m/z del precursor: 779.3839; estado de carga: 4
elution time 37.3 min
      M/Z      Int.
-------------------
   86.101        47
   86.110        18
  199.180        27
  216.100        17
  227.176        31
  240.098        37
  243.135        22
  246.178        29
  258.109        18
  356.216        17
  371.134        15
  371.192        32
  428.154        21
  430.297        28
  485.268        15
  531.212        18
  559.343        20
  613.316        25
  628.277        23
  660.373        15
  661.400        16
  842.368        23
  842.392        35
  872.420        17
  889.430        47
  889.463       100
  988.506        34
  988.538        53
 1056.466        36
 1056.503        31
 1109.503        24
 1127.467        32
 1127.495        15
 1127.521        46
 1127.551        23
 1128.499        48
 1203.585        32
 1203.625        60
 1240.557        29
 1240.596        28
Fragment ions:
246.178: y2
430.297: y4
559.343: y5
889.463: y8
988.538: y9
1203.625: y11
227.176: b2
356.216: b3
485.268: b4
613.316: b5
842.392: b8
1056.466: b10
1127.521: b11
1240.596: b12
872.420: y8-17
1109.503: b11-18
199.180: a2
216.100: internal SQ
240.098: internal EQ-18
243.135: internal LE
258.109: internal EQ
371.192: internal IEQ
Top hit: LLEEQGGDVDALIEQMGLSQVNDTEAIVK
Confidence: very high
Other candidates: none
Modifications: none
Chemical formula: C132H220N34O50S
Mass error: -12.0 ppm
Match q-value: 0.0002
Source protein: Aspartyl/glutamyl-tRNA(Asn/Gln) amidotransferase subunit B (gatB, O25372)
Position in protein: 394-422
Organism: Helicobacter pylori
Residues the ladder does not order: G6-D8, V9-D10, I13-L18, S19-Q20, N22-T24, A26-I27, V28-K29

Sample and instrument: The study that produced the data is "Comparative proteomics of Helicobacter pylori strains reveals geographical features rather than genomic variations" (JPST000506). Recorded for this sample: organism: Helicobacter pylori. enzyme=trypsin.